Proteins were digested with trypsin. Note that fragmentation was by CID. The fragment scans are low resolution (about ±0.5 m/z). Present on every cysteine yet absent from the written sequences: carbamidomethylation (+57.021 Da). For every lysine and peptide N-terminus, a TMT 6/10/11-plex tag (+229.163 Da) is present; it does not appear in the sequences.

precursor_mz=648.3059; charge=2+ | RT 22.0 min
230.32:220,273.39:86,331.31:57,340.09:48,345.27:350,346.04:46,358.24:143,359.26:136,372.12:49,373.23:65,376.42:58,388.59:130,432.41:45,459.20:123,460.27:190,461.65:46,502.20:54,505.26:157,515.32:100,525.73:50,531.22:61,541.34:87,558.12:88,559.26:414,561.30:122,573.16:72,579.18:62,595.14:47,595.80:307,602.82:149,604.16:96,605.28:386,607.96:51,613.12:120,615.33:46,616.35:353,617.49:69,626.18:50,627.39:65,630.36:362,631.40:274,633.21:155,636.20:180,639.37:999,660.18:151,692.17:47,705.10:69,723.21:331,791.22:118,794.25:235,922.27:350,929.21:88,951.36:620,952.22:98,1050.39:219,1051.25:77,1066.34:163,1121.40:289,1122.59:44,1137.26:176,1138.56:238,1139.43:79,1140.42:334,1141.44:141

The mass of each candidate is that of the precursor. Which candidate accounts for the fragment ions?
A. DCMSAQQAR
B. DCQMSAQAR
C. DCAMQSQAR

Choice A, DCMSAQQAR. Matched b and y ion counts: 13 for A, 8 for B and 8 for C.

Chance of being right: 99%
Assigned peaks:
345.27 → b1
502.20 → y4
505.26 → b2
573.16 → y5
636.20 → b3
639.37 → parent-H2O^2
660.18 → y6
705.10 → b4-H2O
723.21 → b4
791.22 → y7
794.25 → b5
922.27 → b6
951.36 → y8
952.22 → y8 13C
1050.39 → b7
1051.25 → b7 13C
1121.40 → b8
1122.59 → b8 13C